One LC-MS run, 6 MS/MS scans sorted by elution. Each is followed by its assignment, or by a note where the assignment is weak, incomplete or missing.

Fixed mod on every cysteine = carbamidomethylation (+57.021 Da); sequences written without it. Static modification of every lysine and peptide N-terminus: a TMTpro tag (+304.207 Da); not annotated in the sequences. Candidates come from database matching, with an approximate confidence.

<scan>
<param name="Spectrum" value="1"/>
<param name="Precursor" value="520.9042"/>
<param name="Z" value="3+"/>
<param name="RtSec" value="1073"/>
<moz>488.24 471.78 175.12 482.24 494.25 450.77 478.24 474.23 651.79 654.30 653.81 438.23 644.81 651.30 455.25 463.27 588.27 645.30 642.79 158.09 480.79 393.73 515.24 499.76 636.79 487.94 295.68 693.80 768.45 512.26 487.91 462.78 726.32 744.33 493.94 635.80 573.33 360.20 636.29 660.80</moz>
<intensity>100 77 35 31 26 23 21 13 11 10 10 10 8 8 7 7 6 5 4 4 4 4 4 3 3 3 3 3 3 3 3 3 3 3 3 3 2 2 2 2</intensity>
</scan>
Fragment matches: 158.09 y1-NH3; 175.12 y1; 295.68 b2^2; 360.20 b3^2; 438.23 b5-H3PO4^2; 474.23 y4; 488.24 precursor-H3PO4^3; 515.24 y9-H3PO4^2; 573.33 b2-NH3; 588.27 y5; 644.81 b9-H3PO4^2; 693.80 b9^2; 744.33 y7-H3PO4
Sequence: ERESS[Phospho]NPSDR
ID confidence: likely
Other candidates: ERES[Phospho]SNPSDR (long shot)
Same sequence; the site is what is uncertain.

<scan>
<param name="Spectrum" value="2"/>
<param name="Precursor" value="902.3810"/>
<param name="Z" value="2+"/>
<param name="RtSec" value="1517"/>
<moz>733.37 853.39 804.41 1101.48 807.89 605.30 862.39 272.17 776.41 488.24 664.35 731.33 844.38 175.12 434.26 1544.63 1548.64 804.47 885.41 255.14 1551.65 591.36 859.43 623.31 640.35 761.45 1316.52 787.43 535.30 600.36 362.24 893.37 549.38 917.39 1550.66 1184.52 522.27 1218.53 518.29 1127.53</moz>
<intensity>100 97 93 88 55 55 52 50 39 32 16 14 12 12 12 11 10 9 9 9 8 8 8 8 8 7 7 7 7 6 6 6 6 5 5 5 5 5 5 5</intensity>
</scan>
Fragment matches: 175.12 y1; 255.14 y2-NH3; 272.17 y2; 362.24 b1; 488.24 y4; 522.27 b2; 605.30 b3-H3PO4; 731.33 y7; 853.39 precursor-H3PO4^2; 893.37 precursor-H2O^2; 917.39 y9; 1101.48 y11; 1184.52 y12-H3PO4; 1218.53 b10-H3PO4; 1316.52 b10
Sequence: GCT[Phospho]PSGEGADSEPR
ID confidence: near certain

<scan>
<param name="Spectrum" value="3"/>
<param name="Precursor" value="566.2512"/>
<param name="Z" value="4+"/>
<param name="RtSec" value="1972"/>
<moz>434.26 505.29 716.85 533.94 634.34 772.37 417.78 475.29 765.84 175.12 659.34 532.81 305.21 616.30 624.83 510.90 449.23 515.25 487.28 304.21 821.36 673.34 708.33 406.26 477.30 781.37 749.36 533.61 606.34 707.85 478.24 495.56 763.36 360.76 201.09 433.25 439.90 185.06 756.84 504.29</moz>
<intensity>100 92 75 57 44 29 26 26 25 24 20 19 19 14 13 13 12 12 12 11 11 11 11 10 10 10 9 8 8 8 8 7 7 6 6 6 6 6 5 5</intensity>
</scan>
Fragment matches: 175.12 y1; 201.09 int(AE); 304.21 y2^2; 305.21 intact tag; 360.76 y3^2; 406.26 a1; 417.78 y4^2; 434.26 b1; 475.29 y5^2; 477.30 a2; 487.28 b2-H2O; 505.29 b2; 532.81 y6^2; 606.34 a3; 616.30 y7^2; 624.83 y8-H3PO4^2; 634.34 b3; 708.33 y9-H3PO4^2; 749.36 b4; 765.84 y10-H3PO4^2
Sequence: EAEDS[Phospho]DS[Phospho]DDNIKR
ID confidence: near certain

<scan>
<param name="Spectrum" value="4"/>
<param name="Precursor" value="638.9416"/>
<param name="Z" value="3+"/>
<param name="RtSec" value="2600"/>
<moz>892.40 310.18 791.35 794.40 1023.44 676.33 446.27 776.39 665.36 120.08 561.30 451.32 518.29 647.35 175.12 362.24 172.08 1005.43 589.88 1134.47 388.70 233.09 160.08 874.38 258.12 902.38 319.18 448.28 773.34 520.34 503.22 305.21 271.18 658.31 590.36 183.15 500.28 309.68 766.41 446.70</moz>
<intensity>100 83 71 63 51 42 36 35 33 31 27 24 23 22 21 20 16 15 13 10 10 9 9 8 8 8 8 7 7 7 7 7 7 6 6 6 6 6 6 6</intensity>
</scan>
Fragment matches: 120.08 imm(F); 175.12 y1; 233.09 int(MT); 271.18 y2-NH3; 305.21 intact tag; 362.24 b1; 446.27 y4; 446.70 y8^2; 503.22 y9-H2O^2; 518.29 b3-H3PO4; 561.30 y5; 658.31 y6-H2O; 665.36 b4-H3PO4; 676.33 y6; 773.34 y7-H2O; 791.35 y7; 794.40 b5-H3PO4; 892.40 y8; 1005.43 y9-H2O; 1134.47 y10-H2O
Sequence: GSS[Phospho]FEMTDDDSAIR
ID confidence: toss-up
Other candidates: GS[Phospho]SFEMTDDDSAIR (toss-up)
Same sequence; the site is what is uncertain.

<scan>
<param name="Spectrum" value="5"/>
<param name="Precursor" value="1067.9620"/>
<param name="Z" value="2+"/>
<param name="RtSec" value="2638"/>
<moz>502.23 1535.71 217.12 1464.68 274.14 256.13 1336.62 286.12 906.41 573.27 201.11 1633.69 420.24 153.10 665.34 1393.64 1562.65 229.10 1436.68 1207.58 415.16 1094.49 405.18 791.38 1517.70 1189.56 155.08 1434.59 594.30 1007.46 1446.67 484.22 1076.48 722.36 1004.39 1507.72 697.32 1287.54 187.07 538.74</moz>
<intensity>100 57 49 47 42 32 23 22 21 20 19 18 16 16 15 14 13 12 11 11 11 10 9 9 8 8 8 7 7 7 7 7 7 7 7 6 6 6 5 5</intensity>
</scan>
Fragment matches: 155.08 int(GP); 187.07 int(EG); 201.11 int(PM-CO); 217.12 y2; 229.10 int(PM); 256.13 y3-H2O; 274.14 y3; 286.12 int(PMG); 405.18 y4; 420.24 b1; 484.22 y5-H2O; 502.23 y5; 573.27 y6; 594.30 b3; 665.34 b4; 722.36 b5; 791.38 b6-H3PO4; 906.41 b7-H3PO4; 1004.39 b7; 1007.46 b8-H3PO4; 1094.49 b9-H3PO4; 1207.58 b10-H3PO4; 1287.54 b10-H2O; 1336.62 b11-H3PO4; 1393.64 b12-H3PO4; 1434.59 b11; 1464.68 b13-H3PO4; 1535.71 b14-H3PO4; 1562.65 b13; 1633.69 b14
Sequence: DSSAGS[Phospho]DTSLEGAAPMGPT
ID confidence: near certain

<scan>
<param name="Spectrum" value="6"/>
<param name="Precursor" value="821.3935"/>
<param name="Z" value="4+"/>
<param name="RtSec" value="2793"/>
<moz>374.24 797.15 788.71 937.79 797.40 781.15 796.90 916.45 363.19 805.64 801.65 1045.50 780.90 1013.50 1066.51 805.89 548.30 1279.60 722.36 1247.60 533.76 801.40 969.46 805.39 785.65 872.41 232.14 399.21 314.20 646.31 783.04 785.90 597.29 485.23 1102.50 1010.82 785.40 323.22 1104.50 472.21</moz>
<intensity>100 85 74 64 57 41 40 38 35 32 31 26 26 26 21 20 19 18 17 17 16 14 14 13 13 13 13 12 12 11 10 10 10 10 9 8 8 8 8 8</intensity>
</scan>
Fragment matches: 232.14 y2; 314.20 b3-H3PO4^2; 363.19 b3^2; 472.21 b1; 485.23 y9^2; 533.76 y10^2; 548.30 b7-H3PO4^2; 597.29 b7^2; 646.31 y6; 722.36 int(PRPQQD); 796.90 precursor-H3PO4^4; 797.15 precursor-H3PO4^4 M+1; 797.40 precursor-H3PO4^4 M+2; 805.39 b4-NH3; 872.41 y8; 937.79 y25^3; 969.46 y9; 1013.50 y19-CH4SO^2; 1045.50 y19^2; 1066.51 y10; 1247.60 y23-CH4SO^2; 1279.60 y23^2
Sequence: S[Phospho]PRPQQDPARPQEPTM[Oxidation]PPPETPSEGR
ID confidence: very likely

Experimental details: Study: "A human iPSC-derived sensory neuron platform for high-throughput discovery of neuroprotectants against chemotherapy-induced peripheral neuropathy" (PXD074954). Derived from Homo sapiens. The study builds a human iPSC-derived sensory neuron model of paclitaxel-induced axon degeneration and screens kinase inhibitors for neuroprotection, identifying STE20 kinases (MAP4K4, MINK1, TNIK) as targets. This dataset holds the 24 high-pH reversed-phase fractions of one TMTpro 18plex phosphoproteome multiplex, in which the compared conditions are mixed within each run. Digestion enzyme: trypsin. MS instrument: Orbitrap Ascend | fragmentation: HCD.